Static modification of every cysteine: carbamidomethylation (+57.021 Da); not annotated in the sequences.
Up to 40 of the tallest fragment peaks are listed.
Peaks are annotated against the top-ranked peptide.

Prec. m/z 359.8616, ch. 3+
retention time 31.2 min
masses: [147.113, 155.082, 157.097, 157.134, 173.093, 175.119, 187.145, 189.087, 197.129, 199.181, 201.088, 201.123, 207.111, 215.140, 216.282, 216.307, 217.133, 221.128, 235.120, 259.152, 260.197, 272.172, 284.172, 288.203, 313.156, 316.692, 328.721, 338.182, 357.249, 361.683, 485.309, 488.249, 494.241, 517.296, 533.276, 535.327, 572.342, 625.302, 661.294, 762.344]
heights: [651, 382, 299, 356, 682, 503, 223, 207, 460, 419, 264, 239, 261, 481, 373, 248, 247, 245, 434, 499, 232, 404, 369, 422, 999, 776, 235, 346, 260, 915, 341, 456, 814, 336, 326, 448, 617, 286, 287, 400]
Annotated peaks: 175.119 [y1], 272.172 [y2], 488.249 [y4], 625.302 [y5], 313.156 [y5++], 361.683 [y6++], 215.140 [a2]
Shortlist:
1) ELIPHESPR (99%)
Calculated monoisotopic mass: 1076.5615 Da
Species: Bos taurus
Precursor neutral mass: 1076.563 Da
Order not shown by the fragments: E1-I3, E6-S7

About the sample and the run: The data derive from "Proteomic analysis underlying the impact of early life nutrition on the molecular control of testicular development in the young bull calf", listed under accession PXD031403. The sample originates from Bos taurus. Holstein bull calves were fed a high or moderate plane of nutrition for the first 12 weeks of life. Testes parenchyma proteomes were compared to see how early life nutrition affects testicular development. Experimental condition: material: testes parenchyma. The peptides result from digestion with trypsin. Fragmentation: HCD; instrument: Q Exactive.